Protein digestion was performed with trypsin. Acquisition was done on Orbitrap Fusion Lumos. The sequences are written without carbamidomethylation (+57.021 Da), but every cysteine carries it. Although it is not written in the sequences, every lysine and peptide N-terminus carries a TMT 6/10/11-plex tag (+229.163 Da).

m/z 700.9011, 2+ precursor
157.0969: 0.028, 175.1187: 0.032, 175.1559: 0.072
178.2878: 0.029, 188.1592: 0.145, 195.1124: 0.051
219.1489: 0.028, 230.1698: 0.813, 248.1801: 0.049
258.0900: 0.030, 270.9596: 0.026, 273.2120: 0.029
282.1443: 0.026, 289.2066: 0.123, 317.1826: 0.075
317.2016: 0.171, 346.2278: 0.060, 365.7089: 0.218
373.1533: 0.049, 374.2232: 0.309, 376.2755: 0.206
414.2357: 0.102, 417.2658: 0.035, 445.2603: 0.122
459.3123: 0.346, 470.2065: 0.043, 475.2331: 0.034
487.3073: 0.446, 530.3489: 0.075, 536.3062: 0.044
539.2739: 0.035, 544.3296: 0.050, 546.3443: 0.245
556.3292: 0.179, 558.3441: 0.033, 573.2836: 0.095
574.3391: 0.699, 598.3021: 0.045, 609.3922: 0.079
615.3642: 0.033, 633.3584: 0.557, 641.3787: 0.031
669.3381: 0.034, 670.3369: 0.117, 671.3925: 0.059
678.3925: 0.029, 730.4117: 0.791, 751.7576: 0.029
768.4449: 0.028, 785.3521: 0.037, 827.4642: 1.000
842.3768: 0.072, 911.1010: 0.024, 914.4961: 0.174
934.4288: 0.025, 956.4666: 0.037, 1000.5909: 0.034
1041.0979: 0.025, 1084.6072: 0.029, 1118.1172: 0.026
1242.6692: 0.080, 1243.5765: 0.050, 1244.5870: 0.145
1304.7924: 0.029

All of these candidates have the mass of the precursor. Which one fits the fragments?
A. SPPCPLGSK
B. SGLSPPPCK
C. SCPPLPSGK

Candidate B. Number of matched b and y ions: 3 for A, 15 for B and 3 for C.

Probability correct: 99%
What each peak is: {"y1": 376.2755, "y2": 536.3062, "y3": 633.3584, "y4": 730.4117, "y4²⁺": 365.7089, "y5": 827.4642, "y5²⁺": 414.2357, "y6": 914.4961, "y8": 1084.6072, "b1": 317.2016, "b2": 374.2232, "b3": 487.3073, "b4": 574.3391, "b5": 671.3925, "b6": 768.4449, "b4-H2O": 556.3292, "a1": 289.2066, "a2": 346.2278, "a3": 459.3123, "a4": 546.3443, "int. PP": 195.1124, "int. PC": 258.0900, "int. SPP": 282.1443, "tag ion": 230.1698}